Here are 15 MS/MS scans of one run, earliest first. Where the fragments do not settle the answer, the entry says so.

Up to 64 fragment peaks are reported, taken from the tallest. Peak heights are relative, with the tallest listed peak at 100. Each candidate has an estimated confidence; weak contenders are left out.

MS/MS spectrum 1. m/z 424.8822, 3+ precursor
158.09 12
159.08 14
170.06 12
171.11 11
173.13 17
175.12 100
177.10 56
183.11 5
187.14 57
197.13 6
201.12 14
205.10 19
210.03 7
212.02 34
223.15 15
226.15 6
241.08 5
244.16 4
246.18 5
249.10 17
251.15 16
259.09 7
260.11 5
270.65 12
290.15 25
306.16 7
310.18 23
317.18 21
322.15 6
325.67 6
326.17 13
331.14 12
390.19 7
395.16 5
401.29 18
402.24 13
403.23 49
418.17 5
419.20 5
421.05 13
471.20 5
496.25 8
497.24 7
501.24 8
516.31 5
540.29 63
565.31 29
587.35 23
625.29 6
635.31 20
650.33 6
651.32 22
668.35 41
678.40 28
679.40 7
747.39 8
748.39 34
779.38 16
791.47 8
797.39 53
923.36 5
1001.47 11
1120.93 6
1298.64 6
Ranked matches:
1. GTIGFEQHIDR: 0.99
Calculated mass: 1271.6258 Da
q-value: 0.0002
Residues the ladder does not order: G1-T2, G4-F5
Matched peaks: 175.12 -> y_1 | 540.29 -> y_4 | 177.10 -> internal-GF-28 | 797.39 -> y_6 | 403.23 -> y_3 | 668.35 -> y_5 | 290.15 -> y_2 | 651.32 -> y_5-17 | 205.10 -> internal-GF | 779.38 -> y_6-18 | 251.15 -> internal-HI | 223.15 -> internal-HI-28 | 159.08 -> b_2 | 158.09 -> y_1-17 | 270.65 -> y_4^2+ | 171.11 -> internal-IG | 1001.47 -> y_8 | 501.24 -> y_8^2+ | 390.19 -> y_6-18^2+ | 325.67 -> y_5-18^2+ | 650.33 -> y_5-18 | 395.16 -> internal-EQH | 419.20 -> precursor-17^3+ | 244.16 -> a_3

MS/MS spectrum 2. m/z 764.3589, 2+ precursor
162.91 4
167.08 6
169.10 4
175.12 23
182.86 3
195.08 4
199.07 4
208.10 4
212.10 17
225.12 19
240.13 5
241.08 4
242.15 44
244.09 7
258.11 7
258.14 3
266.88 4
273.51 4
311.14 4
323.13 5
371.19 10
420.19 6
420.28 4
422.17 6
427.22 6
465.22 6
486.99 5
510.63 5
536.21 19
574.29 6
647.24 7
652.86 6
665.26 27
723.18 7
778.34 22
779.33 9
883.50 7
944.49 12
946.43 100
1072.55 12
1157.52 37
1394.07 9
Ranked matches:
1. LQEPNPALENC(+57.02)DK: 0.99
Calculated mass: 1526.7035 Da
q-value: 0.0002
Residues the ladder does not order: L1-Q2, P4-N5, P6-A7, C11-K13
Matched peaks: 946.43 -> y_8 | 242.15 -> b_2 | 1157.52 -> y_10 | 665.26 -> y_5 | 778.34 -> y_6 | 536.21 -> y_4 | 225.12 -> b_2-17 | 212.10 -> internal-PN | 371.19 -> b_3 | 647.24 -> y_5-18 | 258.11 -> internal-QE | 244.09 -> internal-EN | 422.17 -> y_3 | 169.10 -> internal-PA

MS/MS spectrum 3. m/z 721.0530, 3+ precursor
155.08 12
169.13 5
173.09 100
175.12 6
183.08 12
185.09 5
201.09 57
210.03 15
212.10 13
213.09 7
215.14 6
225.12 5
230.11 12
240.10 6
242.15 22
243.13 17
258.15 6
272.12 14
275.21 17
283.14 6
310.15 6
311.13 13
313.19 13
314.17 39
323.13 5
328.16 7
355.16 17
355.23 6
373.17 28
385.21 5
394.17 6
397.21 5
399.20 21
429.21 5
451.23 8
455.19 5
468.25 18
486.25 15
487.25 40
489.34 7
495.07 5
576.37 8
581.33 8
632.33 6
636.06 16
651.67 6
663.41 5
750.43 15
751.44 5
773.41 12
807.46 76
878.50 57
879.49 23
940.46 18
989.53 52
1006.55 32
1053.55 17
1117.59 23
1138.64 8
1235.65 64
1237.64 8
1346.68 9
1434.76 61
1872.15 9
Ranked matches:
1. TAAELLQAQTQQAGSSSTLKK: 0.99
Calculated mass: 2160.1386 Da
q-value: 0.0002
Residues the ladder does not order: T1-A2, A3-E4, L6-Q7, A8-Q9, T10-Q11, T18-L19
Matched peaks: 173.09 -> b_2 | 807.46 -> y_8 | 1235.65 -> y_12 | 1434.76 -> y_14 | 201.09 -> internal-AE | 878.50 -> y_9 | 989.53 -> y_10-17 | 314.17 -> internal-AEL | 1006.55 -> y_10 | 373.17 -> b_4 | 1117.59 -> y_11-17 | 242.15 -> internal-LQ | 468.25 -> b_5-18 | 275.21 -> y_2 | 355.16 -> b_4-18 | 243.13 -> internal-EL | 486.25 -> b_5 | 750.43 -> y_7 | 272.12 -> internal-AAE | 212.10 -> internal-QT-18 | 313.19 -> internal-LQA | 155.08 -> b_2-18 | 230.11 -> internal-QT | 183.08 -> internal-AE-18 | 1346.68 -> y_13-17 | 576.37 -> y_5 | 581.33 -> b_6-18 | 489.34 -> y_4 | 328.16 -> internal-QAQ | 215.14 -> internal-TL | 355.23 -> internal-LLQ | 663.41 -> y_6 | 429.21 -> internal-QAQT | 225.12 -> internal-EL-18 | 385.21 -> internal-AAEL

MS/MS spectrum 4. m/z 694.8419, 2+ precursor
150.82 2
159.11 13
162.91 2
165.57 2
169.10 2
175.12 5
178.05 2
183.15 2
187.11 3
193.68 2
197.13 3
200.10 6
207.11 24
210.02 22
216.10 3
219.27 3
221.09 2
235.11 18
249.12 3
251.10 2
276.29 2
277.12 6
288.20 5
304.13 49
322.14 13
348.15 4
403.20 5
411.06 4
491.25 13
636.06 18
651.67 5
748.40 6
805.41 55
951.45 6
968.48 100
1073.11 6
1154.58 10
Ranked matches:
1. AYSVYGGSLGGTTR: 0.99
Calculated mass: 1387.6732 Da
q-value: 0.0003
Residues the ladder does not order: A1-Y2, G7-L9, G10-T13
Matched peaks: 968.48 -> y_10 | 805.41 -> y_9 | 304.13 -> b_3-18 | 207.11 -> a_2 | 235.11 -> b_2 | 159.11 -> internal-SV-28 | 322.14 -> b_3 | 491.25 -> y_5 | 1154.58 -> y_12 | 748.40 -> y_8 | 951.45 -> y_10-17 | 175.12 -> y_1 | 403.20 -> b_4-18 | 187.11 -> internal-SV | 216.10 -> internal-GGT | 221.09 -> internal-YG | 251.10 -> internal-YS | 169.10 -> internal-SV-18

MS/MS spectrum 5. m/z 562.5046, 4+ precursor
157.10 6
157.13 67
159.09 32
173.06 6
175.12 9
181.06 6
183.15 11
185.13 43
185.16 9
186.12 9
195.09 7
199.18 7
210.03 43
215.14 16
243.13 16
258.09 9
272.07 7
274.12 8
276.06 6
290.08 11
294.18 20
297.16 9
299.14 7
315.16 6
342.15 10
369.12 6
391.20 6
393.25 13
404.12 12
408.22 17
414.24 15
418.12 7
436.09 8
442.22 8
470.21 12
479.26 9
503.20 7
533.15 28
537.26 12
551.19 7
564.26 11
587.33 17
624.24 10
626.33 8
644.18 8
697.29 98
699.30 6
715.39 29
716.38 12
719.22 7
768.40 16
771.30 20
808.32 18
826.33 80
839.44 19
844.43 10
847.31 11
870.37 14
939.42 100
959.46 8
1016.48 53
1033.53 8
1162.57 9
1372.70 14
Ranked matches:
1. VGKEPC(+57.02)C(+57.02)DWVGDEGAGHFVK: 0.90
Calculated mass: 2245.9885 Da
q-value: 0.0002
Residues the ladder does not order: V1-G2, K3-E4, P5-V10, G14-A15, G16-H17, F18-K20
Matched peaks: 1016.48 -> y_10 | 159.09 -> Imm-W | 715.39 -> y_7 | 587.33 -> y_5 | 414.24 -> b_4 | 393.25 -> y_3 | 844.43 -> y_8 | 959.46 -> y_9 | 157.10 -> b_2

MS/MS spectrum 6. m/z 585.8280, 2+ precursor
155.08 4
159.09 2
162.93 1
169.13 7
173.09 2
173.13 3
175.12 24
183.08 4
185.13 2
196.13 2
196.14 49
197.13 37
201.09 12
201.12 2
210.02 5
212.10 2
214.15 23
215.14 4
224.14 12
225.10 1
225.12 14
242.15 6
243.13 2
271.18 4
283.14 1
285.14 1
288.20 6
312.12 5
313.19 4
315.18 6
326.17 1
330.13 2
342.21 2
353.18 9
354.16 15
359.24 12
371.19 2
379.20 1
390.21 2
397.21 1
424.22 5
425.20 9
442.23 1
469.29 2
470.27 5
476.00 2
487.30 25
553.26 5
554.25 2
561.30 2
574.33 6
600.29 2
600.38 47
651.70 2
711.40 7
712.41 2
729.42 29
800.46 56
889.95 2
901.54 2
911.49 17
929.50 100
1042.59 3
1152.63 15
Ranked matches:
1. QIEAEIQALR: 0.99
Calculated mass: 1169.6404 Da
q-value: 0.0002
Residues the ladder does not order: none
Matched peaks: 929.50 -> y_8 | 800.46 -> y_7 | 600.38 -> y_5 | 729.42 -> y_6 | 487.30 -> y_4 | 175.12 -> y_1 | 214.15 -> a_2 | 911.49 -> y_8-18 | 354.16 -> b_3-17 | 225.12 -> b_2-17 | 201.09 -> internal-EA | 359.24 -> y_3 | 224.14 -> b_2-18 | 353.18 -> b_3-18 | 425.20 -> b_4-17 | 242.15 -> b_2 | 288.20 -> y_2 | 553.26 -> b_5-18 | 470.27 -> y_4-17 | 424.22 -> b_4-18 | 312.12 -> internal-EAE-18 | 183.08 -> internal-EA-18 | 271.18 -> y_2-17 | 215.14 -> internal-IE-28 | 313.19 -> internal-IQA | 1042.59 -> y_9 | 342.21 -> y_3-17 | 173.09 -> internal-EA-28 | 330.13 -> internal-EAE | 469.29 -> y_4-18 | 371.19 -> b_3 | 243.13 -> internal-IE | 185.13 -> internal-AL | 442.23 -> b_4

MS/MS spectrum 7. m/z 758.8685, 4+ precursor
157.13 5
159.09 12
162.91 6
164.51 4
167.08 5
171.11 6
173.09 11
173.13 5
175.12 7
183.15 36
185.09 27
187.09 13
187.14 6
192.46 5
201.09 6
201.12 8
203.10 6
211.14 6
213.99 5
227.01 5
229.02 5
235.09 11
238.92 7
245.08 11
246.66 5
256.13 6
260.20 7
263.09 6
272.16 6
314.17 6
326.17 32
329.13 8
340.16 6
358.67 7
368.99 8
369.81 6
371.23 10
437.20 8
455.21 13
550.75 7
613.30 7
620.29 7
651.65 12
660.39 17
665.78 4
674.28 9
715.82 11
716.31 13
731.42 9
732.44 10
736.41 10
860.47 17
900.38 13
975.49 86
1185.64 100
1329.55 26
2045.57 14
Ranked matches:
1. MMSAHRGEVTC(+57.02)SVTTAQPLDEASLAELK: 0.90
Calculated mass: 3031.4413 Da
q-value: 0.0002
Residues the ladder does not order: S3-E8, V9-T10, C11-S12, V13-Q17, P18-L19, S23-E26, L27-K28
Matched peaks: 1185.64 -> y_11 | 975.49 -> y_9 | 183.15 -> internal-PL-28 | 326.17 -> internal-PLD | 185.09 -> internal-TT-18 | 1329.55 -> b_12-18 | 660.39 -> y_6 | 860.47 -> y_8 | 900.38 -> b_8 | 455.21 -> internal-PLDE | 235.09 -> a_2 | 173.09 -> internal-TA | 245.08 -> b_2-18 | 371.23 -> y_3-18 | 731.42 -> y_7 | 674.28 -> b_12^2+ | 201.12 -> internal-VT | 260.20 -> y_2 | 550.75 -> b_10^2+ | 314.17 -> internal-LAE | 272.16 -> internal-ASL | 201.09 -> internal-EA | 211.14 -> internal-PL | 263.09 -> b_2 | 203.10 -> internal-TT | 173.13 -> internal-VT-28 | 665.78 -> b_12-17^2+

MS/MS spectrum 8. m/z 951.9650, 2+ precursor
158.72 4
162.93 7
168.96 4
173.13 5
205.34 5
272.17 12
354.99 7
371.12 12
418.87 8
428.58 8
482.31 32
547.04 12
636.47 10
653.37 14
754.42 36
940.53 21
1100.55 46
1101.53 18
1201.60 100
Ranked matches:
1. EGDSLSLTC(+57.02)SVTGNPLPR: 0.90
Calculated mass: 1901.9153 Da
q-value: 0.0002
Residues the ladder does not order: E1-L7, S10-V11, G13-N14, P15-L16, P17-R18
Matched peaks: 1201.60 -> y_11 | 1100.55 -> y_10 | 754.42 -> y_7 | 482.31 -> y_4 | 940.53 -> y_9 | 653.37 -> y_6 | 371.12 -> b_4-18 | 272.17 -> y_2

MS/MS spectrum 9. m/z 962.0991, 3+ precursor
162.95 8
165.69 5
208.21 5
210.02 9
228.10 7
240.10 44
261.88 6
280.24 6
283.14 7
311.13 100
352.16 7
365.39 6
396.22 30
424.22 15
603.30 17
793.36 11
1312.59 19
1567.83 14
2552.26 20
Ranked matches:
1. (-17.03)-QQAIMPGQSYELEDGSSSFKDFHGSR: 0.60
Matched peaks: 311.13 -> b_3 | 240.10 -> b_2 | 396.22 -> a_4 | 1312.59 -> b_12-17 | 603.30 -> y_5 | 424.22 -> b_4 | 283.14 -> a_3

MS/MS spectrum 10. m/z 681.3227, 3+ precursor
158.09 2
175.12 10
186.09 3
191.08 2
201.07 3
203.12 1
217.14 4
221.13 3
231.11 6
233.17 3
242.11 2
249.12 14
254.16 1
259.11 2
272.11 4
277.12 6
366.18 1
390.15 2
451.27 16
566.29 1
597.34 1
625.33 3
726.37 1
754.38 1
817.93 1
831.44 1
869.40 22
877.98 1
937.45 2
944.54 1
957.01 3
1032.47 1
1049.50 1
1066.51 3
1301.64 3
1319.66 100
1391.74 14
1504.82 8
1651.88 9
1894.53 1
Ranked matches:
1. EFMISDPRELEEDYLR: 0.90
Calculated mass: 2040.9463 Da
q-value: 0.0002
Residues the ladder does not order: E1-F2, M3-D6, P7-R8, L10-E12, Y14-L15
Matched peaks: 1319.66 -> y_10 | 451.27 -> y_3 | 249.12 -> a_2 | 175.12 -> y_1 | 277.12 -> b_2 | 1301.64 -> y_10-18 | 1066.51 -> y_8 | 625.33 -> internal-PRELE | 158.09 -> y_1-17 | 390.15 -> b_3-18 | 259.11 -> b_2-18 | 937.45 -> y_7 | 566.29 -> y_4 | 254.16 -> internal-PR

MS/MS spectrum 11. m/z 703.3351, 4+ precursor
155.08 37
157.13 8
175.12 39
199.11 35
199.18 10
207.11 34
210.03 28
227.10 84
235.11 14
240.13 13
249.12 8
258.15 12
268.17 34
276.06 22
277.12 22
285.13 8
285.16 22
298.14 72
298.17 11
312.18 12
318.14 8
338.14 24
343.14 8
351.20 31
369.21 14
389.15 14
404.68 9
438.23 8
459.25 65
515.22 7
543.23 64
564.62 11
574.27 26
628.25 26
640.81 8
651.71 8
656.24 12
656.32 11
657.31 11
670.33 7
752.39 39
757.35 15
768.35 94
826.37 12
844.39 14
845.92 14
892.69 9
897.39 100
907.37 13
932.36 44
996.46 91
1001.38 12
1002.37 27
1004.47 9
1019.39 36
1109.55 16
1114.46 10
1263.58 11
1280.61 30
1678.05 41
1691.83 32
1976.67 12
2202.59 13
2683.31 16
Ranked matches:
1. IC(+57.02)DPGLTSFEPEALGNLVEGHDFHR: 0.99
Calculated mass: 2809.3130 Da
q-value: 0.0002
Residues the ladder does not order: I1-D3, P4-G5, L6-T7, F9-E10, P11-L14, G15-N16, G20-H21
Matched peaks: 897.39 -> y_7 | 768.35 -> y_6 | 996.46 -> y_8 | 298.14 -> internal-PEA | 459.25 -> y_3 | 543.23 -> b_5 | 175.12 -> y_1 | 268.17 -> internal-PGL | 1280.61 -> y_11 | 574.27 -> y_4 | 285.16 -> internal-LGN | 1109.55 -> y_9 | 757.35 -> b_7 | 845.92 -> y_15^2+ | 389.15 -> b_3 | 369.21 -> internal-PGLT | 844.39 -> b_8 | 312.18 -> y_2 | 826.37 -> b_8-18 | 1263.58 -> y_11-17 | 656.32 -> y_17^3+ | 640.81 -> y_11^2+

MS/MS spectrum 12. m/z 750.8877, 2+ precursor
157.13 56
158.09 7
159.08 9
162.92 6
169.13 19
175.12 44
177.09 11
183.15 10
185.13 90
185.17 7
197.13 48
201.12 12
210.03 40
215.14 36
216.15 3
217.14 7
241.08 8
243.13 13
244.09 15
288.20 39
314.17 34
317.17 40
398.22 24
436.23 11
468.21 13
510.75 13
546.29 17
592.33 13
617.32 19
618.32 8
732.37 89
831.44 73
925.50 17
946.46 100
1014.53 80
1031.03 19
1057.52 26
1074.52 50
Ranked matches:
1. LAEIQDVWEELR: 0.99
Calculated mass: 1499.7620 Da
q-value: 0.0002
Residues the ladder does not order: L1-A2
Matched peaks: 946.46 -> y_7 | 185.13 -> b_2 | 732.37 -> y_5 | 831.44 -> y_6 | 157.13 -> a_2 | 1074.52 -> y_8 | 175.12 -> y_1 | 288.20 -> y_2 | 215.14 -> internal-EI-28 | 314.17 -> b_3 | 546.29 -> y_4 | 244.09 -> internal-QD | 243.13 -> internal-EI | 158.09 -> y_1-17

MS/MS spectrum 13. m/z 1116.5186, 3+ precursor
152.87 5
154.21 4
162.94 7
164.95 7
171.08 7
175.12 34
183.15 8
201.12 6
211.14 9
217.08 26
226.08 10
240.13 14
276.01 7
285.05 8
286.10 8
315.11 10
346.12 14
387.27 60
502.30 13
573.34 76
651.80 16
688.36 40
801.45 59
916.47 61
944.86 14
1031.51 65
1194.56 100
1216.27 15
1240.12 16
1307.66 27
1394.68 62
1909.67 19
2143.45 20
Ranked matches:
1. TDEKPLFSTDTVASSENMSIYDDIDADVLR: 0.90
Calculated mass: 3346.5399 Da
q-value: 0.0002
Residues the ladder does not order: T1-D2, K4-M18, V28-L29
Matched peaks: 1194.56 -> y_10 | 573.34 -> y_5 | 1031.51 -> y_9 | 1394.68 -> y_12 | 916.47 -> y_8 | 387.27 -> y_3 | 801.45 -> y_7 | 688.36 -> y_6 | 175.12 -> y_1 | 1307.66 -> y_11 | 217.08 -> b_2 | 346.12 -> b_3 | 502.30 -> y_4 | 211.14 -> internal-PL | 183.15 -> internal-PL-28 | 201.12 -> internal-TV

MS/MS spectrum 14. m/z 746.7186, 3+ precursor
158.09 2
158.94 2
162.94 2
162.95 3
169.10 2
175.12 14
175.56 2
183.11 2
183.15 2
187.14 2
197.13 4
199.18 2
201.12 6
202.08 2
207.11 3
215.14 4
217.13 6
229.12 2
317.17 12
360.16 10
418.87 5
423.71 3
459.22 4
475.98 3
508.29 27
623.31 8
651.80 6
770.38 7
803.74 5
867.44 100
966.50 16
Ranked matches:
1. WTQTLSEVDLVVPFDVSFR: 0.90
Calculated mass: 2237.1368 Da
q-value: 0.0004
Residues the ladder does not order: W1-V11, V16-F18
Matched peaks: 867.44 -> y_7 | 508.29 -> y_4 | 966.50 -> y_8 | 175.12 -> y_1 | 360.16 -> internal-PFD | 623.31 -> y_5 | 770.38 -> y_6 | 201.12 -> internal-LS | 197.13 -> internal-VP | 215.14 -> internal-TL | 229.12 -> internal-EV | 158.09 -> y_1-17 | 187.14 -> internal-TL-28 | 183.11 -> internal-LS-18

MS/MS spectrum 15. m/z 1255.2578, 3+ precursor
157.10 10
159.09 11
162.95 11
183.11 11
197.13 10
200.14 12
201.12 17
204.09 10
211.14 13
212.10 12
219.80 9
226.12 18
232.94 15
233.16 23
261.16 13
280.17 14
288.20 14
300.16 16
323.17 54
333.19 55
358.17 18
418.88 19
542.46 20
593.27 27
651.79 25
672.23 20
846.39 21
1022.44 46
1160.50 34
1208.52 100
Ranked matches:
1. FILGEDDDSPAPPQLFTELDELLSVDGQEMEWK: 0.60
Matched peaks: 1208.52 -> y_10 | 333.19 -> y_2 | 323.17 -> internal-PPQ | 1022.44 -> y_8 | 1160.50 -> b_11 | 593.27 -> y_4 | 233.16 -> a_2 | 226.12 -> internal-PQ | 201.12 -> internal-LS | 300.16 -> internal-LGE | 261.16 -> b_2 | 183.11 -> internal-LS-18 | 159.09 -> Imm-W

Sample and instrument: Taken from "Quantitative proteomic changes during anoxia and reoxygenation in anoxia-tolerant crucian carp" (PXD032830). Conditions of this sample: organism: Carassius carassius. Proteins were digested with trypsin. Mass spectrometer used: Q Exactive.